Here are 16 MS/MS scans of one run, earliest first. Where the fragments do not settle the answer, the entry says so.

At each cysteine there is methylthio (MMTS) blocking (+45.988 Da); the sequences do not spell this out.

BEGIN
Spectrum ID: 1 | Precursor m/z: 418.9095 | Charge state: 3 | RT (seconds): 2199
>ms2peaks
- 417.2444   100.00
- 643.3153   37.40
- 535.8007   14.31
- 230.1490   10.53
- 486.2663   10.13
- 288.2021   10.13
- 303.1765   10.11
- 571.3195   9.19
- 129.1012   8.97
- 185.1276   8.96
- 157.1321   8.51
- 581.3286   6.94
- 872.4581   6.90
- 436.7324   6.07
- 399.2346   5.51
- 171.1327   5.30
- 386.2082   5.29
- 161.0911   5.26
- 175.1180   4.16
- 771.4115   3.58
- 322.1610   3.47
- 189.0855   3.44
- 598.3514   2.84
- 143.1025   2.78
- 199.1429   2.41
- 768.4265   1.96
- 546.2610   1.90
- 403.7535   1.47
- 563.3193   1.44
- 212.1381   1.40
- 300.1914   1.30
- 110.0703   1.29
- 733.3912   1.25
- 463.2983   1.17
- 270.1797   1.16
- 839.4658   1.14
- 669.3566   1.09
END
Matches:
- LAVVTKPGADQR (confidence 0.99)
Modifications: none
Bonds covered: 9 of 11
Measured neutral mass: 1253.707 Da
Order not shown by the fragments: G8-D10
Peak annotations:
175.1180,y1
303.1765,y2
546.2610,y5
643.3153,y6
322.1610,y6++
771.4115,y7
386.2082,y7++
872.4581,y8
436.7324,y8++
486.2663,y9++
535.8007,y10++
571.3195,y11++
185.1276,b2
157.1321,a2
199.1429,internal VV
212.1381,internal TK-H2O
230.1490,internal TK
270.1797,internal AVV
300.1914,internal VVT

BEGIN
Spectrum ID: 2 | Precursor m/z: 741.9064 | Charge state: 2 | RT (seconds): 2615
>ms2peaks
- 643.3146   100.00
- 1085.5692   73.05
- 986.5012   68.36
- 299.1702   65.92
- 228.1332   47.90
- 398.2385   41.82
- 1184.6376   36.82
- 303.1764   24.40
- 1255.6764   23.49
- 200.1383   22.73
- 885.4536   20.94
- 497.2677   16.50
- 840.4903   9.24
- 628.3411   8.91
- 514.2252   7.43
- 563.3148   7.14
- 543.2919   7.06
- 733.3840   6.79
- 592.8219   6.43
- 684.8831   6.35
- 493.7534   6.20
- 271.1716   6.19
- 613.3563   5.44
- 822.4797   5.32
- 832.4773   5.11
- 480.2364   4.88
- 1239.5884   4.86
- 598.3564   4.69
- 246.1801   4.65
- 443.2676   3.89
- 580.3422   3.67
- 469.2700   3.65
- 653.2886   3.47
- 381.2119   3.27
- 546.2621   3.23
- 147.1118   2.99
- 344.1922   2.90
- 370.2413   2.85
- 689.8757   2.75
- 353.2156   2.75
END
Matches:
- NLAVVTK[+114.0429]PGADQR (confidence 0.90)
Modifications: a diglycine remnant of ubiquitin on K7
Bonds covered: 9 of 12
Measured neutral mass: 1481.798 Da
Order not shown by the fragments: G9-D11, Q12-R13
Peak annotations:
303.1764,y2
546.2621,y5
643.3146,y6
885.4536,y7
986.5012,y8
493.7534,y8++
1085.5692,y9
543.2919,y9++
1184.6376,y10
592.8219,y10++
1255.6764,y11
628.3411,y11++
684.8831,y12++
228.1332,b2
299.1702,b3
398.2385,b4
598.3564,b6
840.4903,b7
381.2119,b4-NH3
580.3422,b6-H2O
822.4797,b7-H2O
200.1383,a2
370.2413,a4
733.3840,p-NH3++
344.1922,internal TK[+114.0429]

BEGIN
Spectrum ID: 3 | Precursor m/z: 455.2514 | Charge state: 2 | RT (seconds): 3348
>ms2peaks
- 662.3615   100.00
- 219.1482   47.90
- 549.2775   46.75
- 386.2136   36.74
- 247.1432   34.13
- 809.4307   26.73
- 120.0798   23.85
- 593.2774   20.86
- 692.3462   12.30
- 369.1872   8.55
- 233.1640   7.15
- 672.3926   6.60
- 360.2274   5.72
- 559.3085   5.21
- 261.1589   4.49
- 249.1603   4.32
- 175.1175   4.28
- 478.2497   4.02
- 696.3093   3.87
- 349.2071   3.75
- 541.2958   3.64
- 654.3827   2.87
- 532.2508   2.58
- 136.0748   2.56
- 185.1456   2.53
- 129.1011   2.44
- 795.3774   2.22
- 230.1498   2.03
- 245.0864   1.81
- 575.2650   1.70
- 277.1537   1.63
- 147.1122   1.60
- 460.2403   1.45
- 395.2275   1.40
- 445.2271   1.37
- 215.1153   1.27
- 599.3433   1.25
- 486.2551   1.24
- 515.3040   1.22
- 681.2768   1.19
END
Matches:
- VFLYPNR picked at isotope +1 (confidence 0.90)
Modifications: none
Bonds covered: 5 of 6
Measured neutral mass: 908.488 Da (M+1 peak)
Order not shown by the fragments: P5-N6
Peak annotations:
175.1175,y1
386.2136,y3
549.2775,y4
662.3615,y5
809.4307,y6
247.1432,b2
360.2274,b3
369.1872,y3-NH3
532.2508,y4-NH3
219.1482,a2
233.1640,internal FL-CO
249.1603,internal LY-CO
261.1589,internal FL
277.1537,internal LY
120.0798,immonium F
136.0748,immonium Y

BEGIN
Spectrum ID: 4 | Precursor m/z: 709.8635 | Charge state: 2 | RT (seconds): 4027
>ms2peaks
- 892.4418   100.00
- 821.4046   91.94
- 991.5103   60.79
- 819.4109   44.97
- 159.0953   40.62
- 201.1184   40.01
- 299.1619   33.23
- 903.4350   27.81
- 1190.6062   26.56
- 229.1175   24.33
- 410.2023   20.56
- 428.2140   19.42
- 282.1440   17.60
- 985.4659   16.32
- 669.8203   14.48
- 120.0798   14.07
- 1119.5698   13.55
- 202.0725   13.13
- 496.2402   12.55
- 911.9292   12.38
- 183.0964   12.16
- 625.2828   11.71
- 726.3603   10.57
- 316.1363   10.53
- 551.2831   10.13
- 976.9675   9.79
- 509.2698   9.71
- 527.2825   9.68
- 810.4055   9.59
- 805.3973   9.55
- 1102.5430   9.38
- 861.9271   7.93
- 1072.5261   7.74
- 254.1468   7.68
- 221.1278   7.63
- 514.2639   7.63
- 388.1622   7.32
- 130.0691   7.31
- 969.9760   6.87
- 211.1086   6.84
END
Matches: no confident match
Measured neutral mass: 1417.712 Da

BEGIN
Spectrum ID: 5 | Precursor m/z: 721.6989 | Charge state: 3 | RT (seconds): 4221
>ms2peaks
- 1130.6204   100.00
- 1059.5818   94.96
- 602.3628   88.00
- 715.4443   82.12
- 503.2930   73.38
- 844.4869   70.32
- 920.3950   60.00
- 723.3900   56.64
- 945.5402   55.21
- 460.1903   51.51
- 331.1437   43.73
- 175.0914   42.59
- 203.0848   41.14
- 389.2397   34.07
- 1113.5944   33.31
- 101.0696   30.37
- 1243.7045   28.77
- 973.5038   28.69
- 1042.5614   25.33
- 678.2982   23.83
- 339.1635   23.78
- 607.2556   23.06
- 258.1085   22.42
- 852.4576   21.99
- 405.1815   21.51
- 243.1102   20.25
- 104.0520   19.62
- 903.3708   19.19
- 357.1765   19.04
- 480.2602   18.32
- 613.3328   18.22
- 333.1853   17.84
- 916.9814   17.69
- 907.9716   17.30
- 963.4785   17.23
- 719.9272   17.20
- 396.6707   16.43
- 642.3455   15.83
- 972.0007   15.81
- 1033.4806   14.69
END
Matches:
- MAQEFANQLANTEIVNK[+114.0429]K (confidence 0.90)
Modifications: a diglycine remnant of ubiquitin on K17
Bonds covered: 13 of 17
Measured neutral mass: 2162.075 Da
Order not shown by the fragments: M1-A2, N7-Q8, N16-K18
Peak annotations:
503.2930,y3
602.3628,y4
715.4443,y5
844.4869,y6
945.5402,y7
1059.5818,y8
1130.6204,y9
1243.7045,y10
852.4576,y14++
916.9814,y15++
203.0848,b2
331.1437,b3
460.1903,b4
607.2556,b5
678.2982,b6
920.3950,b8
1033.4806,b9
1042.5614,y8-NH3
1113.5944,y9-NH3
907.9716,y15-H2O++
972.0007,y16-H2O++
903.3708,b8-NH3
175.0914,a2
243.1102,internal NQ
258.1085,internal QE
101.0696,immonium Q
104.0520,immonium M

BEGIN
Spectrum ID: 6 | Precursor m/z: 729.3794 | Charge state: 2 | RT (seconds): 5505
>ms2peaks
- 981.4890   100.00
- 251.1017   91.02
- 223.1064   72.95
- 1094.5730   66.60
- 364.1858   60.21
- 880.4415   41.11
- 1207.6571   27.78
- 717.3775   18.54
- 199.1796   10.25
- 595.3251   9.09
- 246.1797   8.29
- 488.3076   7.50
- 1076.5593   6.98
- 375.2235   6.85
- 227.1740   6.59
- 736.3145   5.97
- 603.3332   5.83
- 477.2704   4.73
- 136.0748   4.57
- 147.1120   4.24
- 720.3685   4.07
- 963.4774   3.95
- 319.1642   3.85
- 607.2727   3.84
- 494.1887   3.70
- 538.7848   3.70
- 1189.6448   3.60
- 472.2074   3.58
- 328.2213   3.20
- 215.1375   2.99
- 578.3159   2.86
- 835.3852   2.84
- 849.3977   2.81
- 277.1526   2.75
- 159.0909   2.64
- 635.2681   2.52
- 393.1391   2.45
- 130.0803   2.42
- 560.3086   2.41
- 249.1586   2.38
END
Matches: no reliable match
Measured neutral mass: 1456.744 Da

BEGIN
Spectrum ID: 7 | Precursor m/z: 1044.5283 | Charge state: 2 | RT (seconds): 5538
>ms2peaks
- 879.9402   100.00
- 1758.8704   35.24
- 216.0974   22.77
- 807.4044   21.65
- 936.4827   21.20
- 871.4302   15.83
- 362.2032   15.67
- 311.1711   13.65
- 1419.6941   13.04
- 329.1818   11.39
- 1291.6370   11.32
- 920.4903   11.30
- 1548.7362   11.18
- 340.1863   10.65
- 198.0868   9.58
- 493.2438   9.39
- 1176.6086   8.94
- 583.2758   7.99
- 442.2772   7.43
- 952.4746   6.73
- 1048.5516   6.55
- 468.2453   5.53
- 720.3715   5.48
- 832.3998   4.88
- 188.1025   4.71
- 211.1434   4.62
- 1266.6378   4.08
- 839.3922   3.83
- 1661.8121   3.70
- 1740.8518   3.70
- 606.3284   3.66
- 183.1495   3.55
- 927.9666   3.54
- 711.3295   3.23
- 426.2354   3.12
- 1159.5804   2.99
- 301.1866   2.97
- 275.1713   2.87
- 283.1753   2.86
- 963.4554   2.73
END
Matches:
- NTLPLEQDQQISNLMSQK picked at isotope +1 (confidence 0.99)
Modifications: none
Bonds covered: 15 of 17
Measured neutral mass: 2087.042 Da (M+1 peak)
Order not shown by the fragments: N1-T2, Q17-K18
Peak annotations:
275.1713,y2
362.2032,y3
493.2438,y4
606.3284,y5
720.3715,y6
807.4044,y7
920.4903,y8
1048.5516,y9
1176.6086,y10
1291.6370,y11
1419.6941,y12
1548.7362,y13
1661.8121,y14
1758.8704,y15
879.9402,y15++
936.4827,y16++
216.0974,b2
329.1818,b3
426.2354,b4
1159.5804,y10-NH3
1740.8518,y15-H2O
871.4302,y15-NH3++
927.9666,y16-NH3++
198.0868,b2-H2O
311.1711,b3-H2O
188.1025,a2
301.1866,a3
183.1495,internal LP-CO
211.1434,internal LP
340.1863,internal PLE
468.2453,internal PLEQ
583.2758,internal PLEQD
711.3295,internal PLEQDQ

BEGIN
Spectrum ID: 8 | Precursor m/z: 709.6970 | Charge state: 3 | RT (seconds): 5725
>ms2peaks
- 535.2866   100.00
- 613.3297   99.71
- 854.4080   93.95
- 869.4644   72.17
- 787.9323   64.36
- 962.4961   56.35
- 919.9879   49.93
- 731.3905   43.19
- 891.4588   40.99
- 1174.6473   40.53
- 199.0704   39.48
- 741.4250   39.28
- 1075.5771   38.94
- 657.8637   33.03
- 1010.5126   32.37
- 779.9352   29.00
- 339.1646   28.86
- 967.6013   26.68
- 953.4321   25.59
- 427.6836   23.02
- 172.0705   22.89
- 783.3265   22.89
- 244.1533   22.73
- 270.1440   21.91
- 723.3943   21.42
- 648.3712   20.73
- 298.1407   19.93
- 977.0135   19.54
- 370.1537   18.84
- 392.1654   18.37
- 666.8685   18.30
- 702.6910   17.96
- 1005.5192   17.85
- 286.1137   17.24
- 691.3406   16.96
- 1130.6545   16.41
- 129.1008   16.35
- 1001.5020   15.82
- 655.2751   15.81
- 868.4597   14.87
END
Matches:
- [+26.0157]-DGVGDGQQAVVLANELPQYK (confidence 0.75)
Measured neutral mass: 2126.069 Da
Peak annotations:
535.2866,y4
648.3712,y5
891.4588,y7
962.4961,y8
1075.5771,y9
1174.6473,y10
199.0704,b2
298.1407,b3
783.3265,b8
953.4321,b10
129.1008,y1-H2O
270.1440,a3

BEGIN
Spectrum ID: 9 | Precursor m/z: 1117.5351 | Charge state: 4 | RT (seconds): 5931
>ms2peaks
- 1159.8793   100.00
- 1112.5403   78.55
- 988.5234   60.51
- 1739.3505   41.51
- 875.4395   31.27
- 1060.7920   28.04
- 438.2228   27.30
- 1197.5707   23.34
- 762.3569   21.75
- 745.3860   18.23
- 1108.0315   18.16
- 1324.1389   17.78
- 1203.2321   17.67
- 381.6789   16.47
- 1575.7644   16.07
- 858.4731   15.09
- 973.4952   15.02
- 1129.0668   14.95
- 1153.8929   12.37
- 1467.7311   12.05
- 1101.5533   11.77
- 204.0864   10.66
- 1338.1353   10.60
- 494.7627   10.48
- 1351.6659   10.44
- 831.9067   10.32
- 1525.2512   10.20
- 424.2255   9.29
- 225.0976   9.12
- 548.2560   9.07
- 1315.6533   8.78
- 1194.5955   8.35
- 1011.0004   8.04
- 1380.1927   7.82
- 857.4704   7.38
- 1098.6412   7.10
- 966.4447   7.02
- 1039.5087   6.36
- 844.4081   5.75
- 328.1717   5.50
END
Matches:
- HSHSVVDILPTETDSSIQMMHVTEKPDVSYQDIGGLDQQK picked at isotope +2 (confidence 0.85)
Modifications: none
Bonds covered: 18 of 39
Measured neutral mass: 4466.111 Da (M+2 peak)
Order not shown by the fragments: H1-S2, H3-V5, V6-D7, P10-E12, T13-D14, S15-I17, Q18-M19, H21-V22, T23-E24, P26-V28, S29-Y30, G34-K40
Peak annotations:
745.3860,y7
858.4731,y8
973.4952,y9
1101.5533,y10
1351.6659,y12
831.9067,y15++
1011.0004,y18++
1129.0668,y20++
1194.5955,y21++
1324.1389,y23++
1467.7311,y26++
1575.7644,y28++
1159.8793,y31+++
1197.5707,y32+++
225.0976,b2
548.2560,b5
762.3569,b7
381.6789,b7++
875.4395,b8
438.2228,b8++
988.5234,b9
494.7627,b9++
1315.6533,b12
1039.5087,b19++
1338.1353,b24++
1203.2321,b32+++
844.4081,b16-H2O++
1112.5403,p-H2O++++

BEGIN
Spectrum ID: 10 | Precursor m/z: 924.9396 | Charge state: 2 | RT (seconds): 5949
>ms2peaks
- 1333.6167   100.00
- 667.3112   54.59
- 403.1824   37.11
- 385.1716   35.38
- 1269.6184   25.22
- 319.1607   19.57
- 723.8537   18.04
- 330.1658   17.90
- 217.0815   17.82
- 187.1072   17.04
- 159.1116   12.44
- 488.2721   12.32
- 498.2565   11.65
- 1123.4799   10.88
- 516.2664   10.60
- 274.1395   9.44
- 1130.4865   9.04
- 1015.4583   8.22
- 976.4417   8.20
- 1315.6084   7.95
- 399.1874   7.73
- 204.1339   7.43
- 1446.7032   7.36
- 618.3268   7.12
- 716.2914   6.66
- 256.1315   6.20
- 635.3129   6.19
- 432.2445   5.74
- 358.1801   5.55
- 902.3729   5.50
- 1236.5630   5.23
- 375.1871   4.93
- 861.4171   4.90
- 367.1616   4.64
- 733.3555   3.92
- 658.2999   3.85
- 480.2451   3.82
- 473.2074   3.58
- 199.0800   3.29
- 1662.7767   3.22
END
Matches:
- SVSEIKMEYQQQINK and an aluminium ion in place of three protons (+23.958 Da), position not fixed by the fragments (confidence 0.40)
Measured neutral mass: 1847.865 Da
Peak annotations:
1333.6167,y10
667.3112,y10++
1446.7032,y11
723.8537,y11++
1662.7767,y13
187.1072,b2
274.1395,b3
403.1824,b4
516.2664,b5
1315.6084,y10-H2O
658.2999,y10-H2O++
256.1315,b3-H2O
385.1716,b4-H2O
498.2565,b5-H2O
159.1116,a2
375.1871,a4
488.2721,a5
217.0815,internal SE
330.1658,internal SEI

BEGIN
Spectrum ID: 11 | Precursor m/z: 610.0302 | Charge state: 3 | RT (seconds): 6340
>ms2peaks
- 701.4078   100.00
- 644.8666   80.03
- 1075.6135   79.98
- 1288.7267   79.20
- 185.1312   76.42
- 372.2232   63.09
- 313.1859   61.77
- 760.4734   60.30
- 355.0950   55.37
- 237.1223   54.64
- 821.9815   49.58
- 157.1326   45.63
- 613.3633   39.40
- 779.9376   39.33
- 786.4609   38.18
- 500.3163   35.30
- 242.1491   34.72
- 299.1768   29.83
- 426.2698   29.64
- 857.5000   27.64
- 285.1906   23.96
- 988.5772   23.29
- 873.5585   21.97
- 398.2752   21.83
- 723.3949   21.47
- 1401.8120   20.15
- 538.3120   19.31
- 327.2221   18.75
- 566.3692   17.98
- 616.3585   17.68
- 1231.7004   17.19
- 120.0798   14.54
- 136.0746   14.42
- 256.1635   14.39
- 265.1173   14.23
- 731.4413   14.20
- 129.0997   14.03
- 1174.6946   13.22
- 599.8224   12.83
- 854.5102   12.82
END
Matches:
- IAAGIIGGVSDIFIKPGAK picked at isotope +1 (confidence 0.99)
Modifications: none
Bonds covered: 14 of 18
Measured neutral mass: 1827.069 Da (M+1 peak)
Order not shown by the fragments: F13-I14, P16-K19
Peak annotations:
372.2232,y4
500.3163,y5
760.4734,y7
873.5585,y8
988.5772,y9
1075.6135,y10
538.3120,y10++
1174.6946,y11
1231.7004,y12
616.3585,y12++
1288.7267,y13
644.8666,y13++
1401.8120,y14
701.4078,y14++
786.4609,y16++
821.9815,y17++
857.5000,y18++
185.1312,b2
256.1635,b3
313.1859,b4
426.2698,b5
242.1491,y5-NH3++
157.1326,a2
285.1906,a4
398.2752,a5
120.0798,immonium F

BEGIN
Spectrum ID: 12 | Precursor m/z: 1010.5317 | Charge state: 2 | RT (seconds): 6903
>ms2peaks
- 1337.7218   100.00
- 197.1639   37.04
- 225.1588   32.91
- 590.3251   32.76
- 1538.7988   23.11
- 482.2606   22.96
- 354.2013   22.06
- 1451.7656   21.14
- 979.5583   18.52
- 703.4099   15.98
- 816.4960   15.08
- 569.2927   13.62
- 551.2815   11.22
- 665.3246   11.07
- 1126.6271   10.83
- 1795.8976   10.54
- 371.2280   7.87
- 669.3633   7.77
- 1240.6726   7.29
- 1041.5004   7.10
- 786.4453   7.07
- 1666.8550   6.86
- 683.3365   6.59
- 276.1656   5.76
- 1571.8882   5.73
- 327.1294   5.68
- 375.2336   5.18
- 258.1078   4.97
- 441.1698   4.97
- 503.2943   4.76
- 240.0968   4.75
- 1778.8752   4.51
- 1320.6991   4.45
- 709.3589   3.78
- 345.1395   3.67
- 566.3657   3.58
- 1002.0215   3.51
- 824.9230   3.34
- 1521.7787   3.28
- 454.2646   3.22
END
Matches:
- [+26.0157]-VVEQSNPNFYLISQVTR (confidence 0.80)
Measured neutral mass: 2019.049 Da
Peak annotations:
276.1656,y2
375.2336,y3
503.2943,y4
590.3251,y5
703.4099,y6
816.4960,y7
979.5583,y8
1126.6271,y9
1240.6726,y10
1337.7218,y11
669.3633,y11++
1451.7656,y12
1538.7988,y13
1666.8550,y14
1795.8976,y15
225.1588,b2
354.2013,b3
482.2606,b4
569.2927,b5
683.3365,b6
1041.5004,b9
1320.6991,y11-NH3
1521.7787,y13-NH3
824.9230,y14-H2O++
1778.8752,y15-NH3
551.2815,b5-H2O
665.3246,b6-H2O
197.1639,a2
454.2646,a4
1002.0215,p-NH3++
240.0968,internal EQ-H2O
258.1078,internal EQ
327.1294,internal EQS-H2O
345.1395,internal EQS

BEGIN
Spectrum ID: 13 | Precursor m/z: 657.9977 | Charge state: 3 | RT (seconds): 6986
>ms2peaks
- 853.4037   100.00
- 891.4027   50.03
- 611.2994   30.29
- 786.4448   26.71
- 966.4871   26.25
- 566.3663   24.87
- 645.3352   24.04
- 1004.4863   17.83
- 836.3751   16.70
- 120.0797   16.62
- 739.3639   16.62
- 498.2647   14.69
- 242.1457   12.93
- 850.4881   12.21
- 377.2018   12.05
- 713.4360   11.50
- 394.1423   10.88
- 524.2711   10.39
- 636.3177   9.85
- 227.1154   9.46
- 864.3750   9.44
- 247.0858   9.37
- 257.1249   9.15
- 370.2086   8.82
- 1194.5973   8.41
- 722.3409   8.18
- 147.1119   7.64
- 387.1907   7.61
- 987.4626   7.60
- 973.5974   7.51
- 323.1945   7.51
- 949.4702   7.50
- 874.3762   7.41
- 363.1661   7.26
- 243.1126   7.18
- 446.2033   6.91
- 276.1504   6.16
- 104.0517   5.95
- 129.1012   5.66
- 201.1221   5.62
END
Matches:
- LQQQFMDLINQSFTEK picked at isotope +2 (confidence 0.99)
Modifications: none
Bonds covered: 14 of 15
Measured neutral mass: 1970.971 Da (M+2 peak)
Order not shown by the fragments: L1-Q2
Peak annotations:
147.1119,y1
276.1504,y2
377.2018,y3
524.2711,y4
611.2994,y5
739.3639,y6
853.4037,y7
966.4871,y8
1194.5973,y10
242.1457,b2
370.2086,b3
498.2647,b4
645.3352,b5
891.4027,b7
1004.4863,b8
129.1012,y1-H2O
722.3409,y6-NH3
836.3751,y7-NH3
949.4702,y8-NH3
874.3762,b7-NH3
987.4626,b8-NH3
257.1249,internal QQ
363.1661,internal QSF
394.1423,internal FMD
104.0517,immonium M
120.0797,immonium F

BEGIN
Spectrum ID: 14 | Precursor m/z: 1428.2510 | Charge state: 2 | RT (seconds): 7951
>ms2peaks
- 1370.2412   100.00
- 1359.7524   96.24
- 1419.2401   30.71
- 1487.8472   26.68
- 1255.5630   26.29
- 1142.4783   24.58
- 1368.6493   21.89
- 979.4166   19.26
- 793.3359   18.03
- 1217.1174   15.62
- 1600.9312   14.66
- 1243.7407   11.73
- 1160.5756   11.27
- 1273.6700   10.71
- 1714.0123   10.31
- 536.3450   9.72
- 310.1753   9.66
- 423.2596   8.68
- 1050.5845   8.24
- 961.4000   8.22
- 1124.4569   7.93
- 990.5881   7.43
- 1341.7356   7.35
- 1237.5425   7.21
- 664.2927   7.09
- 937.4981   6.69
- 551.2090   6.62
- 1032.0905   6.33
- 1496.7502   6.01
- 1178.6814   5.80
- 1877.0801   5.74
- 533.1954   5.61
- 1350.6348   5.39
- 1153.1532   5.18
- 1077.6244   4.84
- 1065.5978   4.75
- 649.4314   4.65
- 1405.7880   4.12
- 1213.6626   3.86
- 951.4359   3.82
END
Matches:
- EISAQTFSYN[+0.9840]LKINLSRIISHEYK (confidence 0.25)
- EISAQ[+0.9840]TFSYNLKINLSRIISHEYK (confidence 0.10)
The site of the modification is ambiguous.
Measured neutral mass: 2854.487 Da
Peak annotations, taking the likeliest candidate:
310.1753,y2
1359.7524,y11
1600.9312,y13
1714.0123,y14
1142.4783,b10
1255.5630,b11
1496.7502,b13
1273.6700,b22++
1341.7356,y11-H2O
1419.2401,p-H2O++

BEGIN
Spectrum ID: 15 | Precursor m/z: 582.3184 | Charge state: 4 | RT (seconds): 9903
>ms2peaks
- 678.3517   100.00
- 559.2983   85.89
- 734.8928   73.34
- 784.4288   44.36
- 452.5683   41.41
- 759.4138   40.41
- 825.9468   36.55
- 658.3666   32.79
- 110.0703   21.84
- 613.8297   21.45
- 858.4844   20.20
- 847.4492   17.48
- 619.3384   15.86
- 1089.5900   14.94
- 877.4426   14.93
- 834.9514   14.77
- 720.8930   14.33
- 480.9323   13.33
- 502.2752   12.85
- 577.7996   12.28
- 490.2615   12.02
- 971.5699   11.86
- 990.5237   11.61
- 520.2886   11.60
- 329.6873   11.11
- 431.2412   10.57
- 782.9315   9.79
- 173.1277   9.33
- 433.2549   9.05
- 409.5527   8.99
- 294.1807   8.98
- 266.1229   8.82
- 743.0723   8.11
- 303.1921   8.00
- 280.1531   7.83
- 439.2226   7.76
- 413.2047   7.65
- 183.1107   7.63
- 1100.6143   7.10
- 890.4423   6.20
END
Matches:
- [+26.0157]-VGIHSIEDLVHEIVTVGAHFK (confidence 0.85)
Modifications: an acetaldehyde adduct on the N-terminus
Bonds covered: 17 of 20
Measured neutral mass: 2325.244 Da
Order not shown by the fragments: V1-G2, I3-H4, F20-K21
Peak annotations:
294.1807,y2
431.2412,y3
502.2752,y4
559.2983,y5
280.1531,y5++
658.3666,y6
329.6873,y6++
759.4138,y7
858.4844,y8
971.5699,y9
1100.6143,y10
619.3384,y11++
782.9315,y14++
847.4492,y15++
183.1107,b2
433.2549,b4
520.2886,b5
877.4426,b8
439.2226,b8++
990.5237,b9
1089.5900,b10
613.8297,b11++
409.5527,b11+++
678.3517,b12++
452.5683,b12+++
734.8928,b13++
490.2615,b13+++
784.4288,b14++
834.9514,b15++
825.9468,b15-H2O++
266.1229,internal GAH
110.0703,immonium H

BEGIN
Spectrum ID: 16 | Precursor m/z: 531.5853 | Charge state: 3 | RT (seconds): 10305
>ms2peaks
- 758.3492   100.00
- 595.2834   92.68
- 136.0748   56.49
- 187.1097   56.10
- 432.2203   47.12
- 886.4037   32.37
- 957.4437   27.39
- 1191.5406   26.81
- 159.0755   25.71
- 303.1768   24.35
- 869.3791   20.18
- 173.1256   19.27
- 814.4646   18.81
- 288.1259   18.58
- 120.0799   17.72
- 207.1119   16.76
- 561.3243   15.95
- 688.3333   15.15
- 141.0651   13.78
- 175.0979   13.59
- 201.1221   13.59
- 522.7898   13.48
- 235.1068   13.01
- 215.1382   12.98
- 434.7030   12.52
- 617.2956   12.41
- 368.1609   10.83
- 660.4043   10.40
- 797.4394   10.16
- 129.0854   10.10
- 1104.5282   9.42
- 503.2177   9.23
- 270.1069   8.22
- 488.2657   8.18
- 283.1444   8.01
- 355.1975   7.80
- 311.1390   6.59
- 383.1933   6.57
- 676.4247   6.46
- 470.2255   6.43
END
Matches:
- GETISFAQYYEQR picked at isotope +1 (confidence 0.98)
Modifications: none
Bonds covered: 7 of 12
Measured neutral mass: 1591.734 Da (M+1 peak)
Order not shown by the fragments: G1-I4, S5-F6, Q12-R13
Peak annotations:
303.1768,y2
432.2203,y3
595.2834,y4
758.3492,y5
886.4037,y6
957.4437,y7
1191.5406,y9
869.3791,y6-NH3
434.7030,y6-H2O++
270.1069,b3-H2O
383.1933,b4-H2O
470.2255,b5-H2O
617.2956,b6-H2O
688.3333,b7-H2O
159.0755,a2
201.1221,internal IS
207.1119,internal SF-CO
215.1382,internal TI
235.1068,internal SF
120.0799,immonium F
136.0748,immonium Y

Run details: Sample: Paramecium triaurelia. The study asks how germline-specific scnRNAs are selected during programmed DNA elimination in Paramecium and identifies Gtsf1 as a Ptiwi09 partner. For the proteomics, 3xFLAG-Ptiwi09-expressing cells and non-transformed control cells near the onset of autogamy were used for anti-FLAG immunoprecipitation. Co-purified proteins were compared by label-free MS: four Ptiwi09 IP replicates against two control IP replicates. Recorded for this sample: strain: 51; material: whole cells; time: about 1.5 h before onset of autogamy; extract: anti-FLAG immunoprecipitation. Proteolysis: trypsin. Acquisition instrument: LTQ Orbitrap Elite.